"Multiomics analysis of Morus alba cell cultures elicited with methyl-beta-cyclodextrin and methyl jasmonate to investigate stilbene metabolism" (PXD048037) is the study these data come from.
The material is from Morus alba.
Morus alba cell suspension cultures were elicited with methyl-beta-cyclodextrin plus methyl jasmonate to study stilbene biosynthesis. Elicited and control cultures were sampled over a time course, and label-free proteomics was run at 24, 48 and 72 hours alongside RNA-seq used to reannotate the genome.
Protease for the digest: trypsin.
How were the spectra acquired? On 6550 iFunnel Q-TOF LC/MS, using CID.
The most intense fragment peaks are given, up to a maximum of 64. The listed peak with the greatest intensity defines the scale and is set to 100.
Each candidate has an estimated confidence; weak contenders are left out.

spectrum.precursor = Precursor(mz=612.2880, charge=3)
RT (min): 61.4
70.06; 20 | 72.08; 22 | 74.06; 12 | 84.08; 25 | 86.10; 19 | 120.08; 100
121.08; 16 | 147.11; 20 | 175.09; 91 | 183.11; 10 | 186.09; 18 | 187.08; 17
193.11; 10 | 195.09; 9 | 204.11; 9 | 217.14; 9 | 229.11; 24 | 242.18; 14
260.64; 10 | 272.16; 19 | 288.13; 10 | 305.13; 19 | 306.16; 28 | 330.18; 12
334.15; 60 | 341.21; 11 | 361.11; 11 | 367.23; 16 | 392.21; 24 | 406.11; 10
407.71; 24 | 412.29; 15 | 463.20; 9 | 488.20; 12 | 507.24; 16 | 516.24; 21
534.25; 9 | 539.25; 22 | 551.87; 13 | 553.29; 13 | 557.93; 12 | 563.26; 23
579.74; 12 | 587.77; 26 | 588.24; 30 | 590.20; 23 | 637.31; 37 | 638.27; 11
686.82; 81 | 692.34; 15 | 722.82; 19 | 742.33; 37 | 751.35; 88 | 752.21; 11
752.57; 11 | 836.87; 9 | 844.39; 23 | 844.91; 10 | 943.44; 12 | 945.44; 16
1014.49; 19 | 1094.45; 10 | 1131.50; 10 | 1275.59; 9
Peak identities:
72.08	immonium V
84.08	immonium K-NH3
86.10	immonium L/I
120.08	immonium F
195.09	internal HG
306.16	a2
330.18	y7-H2O++
334.15	b2
392.21	y4
407.71	y8++
463.20	b3
507.24	y5
587.77	y11++
637.31	y12++
686.82	y13++
742.33	y14-H2O++
751.35	y14++
844.39	y15++
943.44	y9
1014.49	y10
Best match: FWEVVC(+57.02)AEHGIDSTGK
Reliability: 99%
Mods: carbamidomethylation on C6; Formula: C81H119N21O26S; Error: +3.6 ppm; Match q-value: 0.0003; Measured neutral mass: 1833.842 Da; Order not fixed by the main ion series: H9-I11, S13-K16